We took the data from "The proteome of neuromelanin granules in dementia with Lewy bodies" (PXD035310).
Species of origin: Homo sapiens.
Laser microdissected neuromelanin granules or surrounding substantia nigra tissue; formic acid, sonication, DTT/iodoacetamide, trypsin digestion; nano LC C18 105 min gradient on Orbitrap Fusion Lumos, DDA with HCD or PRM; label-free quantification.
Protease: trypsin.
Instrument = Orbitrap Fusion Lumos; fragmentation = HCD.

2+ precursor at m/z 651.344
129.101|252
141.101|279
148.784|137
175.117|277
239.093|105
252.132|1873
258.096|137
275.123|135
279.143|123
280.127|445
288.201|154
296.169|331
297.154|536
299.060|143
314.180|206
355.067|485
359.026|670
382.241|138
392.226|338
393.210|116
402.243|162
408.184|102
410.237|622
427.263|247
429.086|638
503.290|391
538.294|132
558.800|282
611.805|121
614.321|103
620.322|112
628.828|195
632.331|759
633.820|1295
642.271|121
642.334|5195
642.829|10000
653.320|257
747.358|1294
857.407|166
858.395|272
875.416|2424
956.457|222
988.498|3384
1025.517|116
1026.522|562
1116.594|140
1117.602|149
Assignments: 175.117 y1 +R; 288.201 y2 +L; 402.243 y3 +N; 503.290 y4 +T; 632.331 y5 +E; 747.358 y6 +D; 875.416 y7 +Q; 988.498 y8 +L; 1116.594 y9 +K; 558.800 y9++; 314.180 b2 +[+57.0215]-QK; 427.263 b3 +L; 614.321 y5-H2O; 857.407 y7-H2O; 858.395 y7-NH3; 296.169 b2-H2O; 297.154 b2-NH3; 410.237 b3-NH3; 538.294 b4-NH3; 653.320 b5-NH3; 642.334 precursor-H2O++; 642.829 precursor-NH3++; 1117.602 y9 13C
First choice: [+57.0215]-QKLQDETNLR (confidence 0.85)
Modifications: carbamidomethylation on the N-terminus; Chemical formula: C53H92N18O20; Calculated mass: 1300.6735 Da; Share of listed intensity explained: 76%; Backbone bonds with an ion: 9 of 9; Species: Homo sapiens